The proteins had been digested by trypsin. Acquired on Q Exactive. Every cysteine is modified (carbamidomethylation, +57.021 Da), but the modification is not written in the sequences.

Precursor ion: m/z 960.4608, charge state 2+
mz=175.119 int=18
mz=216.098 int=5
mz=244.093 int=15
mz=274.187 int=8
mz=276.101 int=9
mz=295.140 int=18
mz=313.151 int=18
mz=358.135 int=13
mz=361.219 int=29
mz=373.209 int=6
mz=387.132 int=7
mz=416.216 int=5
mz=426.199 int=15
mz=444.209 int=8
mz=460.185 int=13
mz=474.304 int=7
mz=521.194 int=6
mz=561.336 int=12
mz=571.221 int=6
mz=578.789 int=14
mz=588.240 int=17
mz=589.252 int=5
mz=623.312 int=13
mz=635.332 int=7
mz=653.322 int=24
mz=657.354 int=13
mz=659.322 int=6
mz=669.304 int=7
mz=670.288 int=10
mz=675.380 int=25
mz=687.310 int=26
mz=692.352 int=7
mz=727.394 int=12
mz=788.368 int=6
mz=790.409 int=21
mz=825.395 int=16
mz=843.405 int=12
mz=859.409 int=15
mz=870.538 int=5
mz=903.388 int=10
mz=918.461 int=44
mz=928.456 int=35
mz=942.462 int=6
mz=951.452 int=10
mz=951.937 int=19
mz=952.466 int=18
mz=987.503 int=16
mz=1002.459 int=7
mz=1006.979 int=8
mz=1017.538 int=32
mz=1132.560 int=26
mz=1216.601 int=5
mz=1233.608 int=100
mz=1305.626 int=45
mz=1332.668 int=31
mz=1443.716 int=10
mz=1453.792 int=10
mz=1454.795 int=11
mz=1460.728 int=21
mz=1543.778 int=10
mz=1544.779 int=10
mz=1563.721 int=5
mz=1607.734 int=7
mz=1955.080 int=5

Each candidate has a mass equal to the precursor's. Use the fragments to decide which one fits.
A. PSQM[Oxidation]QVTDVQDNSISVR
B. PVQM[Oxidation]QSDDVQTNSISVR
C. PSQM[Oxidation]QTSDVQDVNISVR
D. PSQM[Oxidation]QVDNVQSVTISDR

Choice A, PSQM[Oxidation]QVTDVQDNSISVR.

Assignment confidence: very strong
Peak annotations:
175.119 y_1
216.098 int. SQ
244.093 int. QD
274.187 y_2
276.101 int. QM[Oxidation]
295.140 b_3-H2O
313.151 b_3
358.135 int. QDN
361.219 y_3
444.209 int. QVTD
460.185 b_4
474.304 y_4
561.336 y_5
571.221 b_5-NH3
588.240 b_5
623.312 b_6-CH4SO
659.322 a_6
669.304 b_6-H2O
670.288 b_6-NH3
675.380 y_6
687.310 b_6
788.368 b_7
790.409 y_7
859.409 y_15-H2O++
903.388 b_8
918.461 y_8
928.456 precursor-CH4SO++
951.452 precursor-H2O++
951.937 precursor-NH3++
1002.459 b_9
1017.538 y_9
1132.560 y_10
1216.601 y_11-NH3
1233.608 y_11
1332.668 y_12
1443.716 y_13-NH3
1460.728 y_13
1543.778 y_14-CH4SO
1544.779 y_14-CH4SO 13C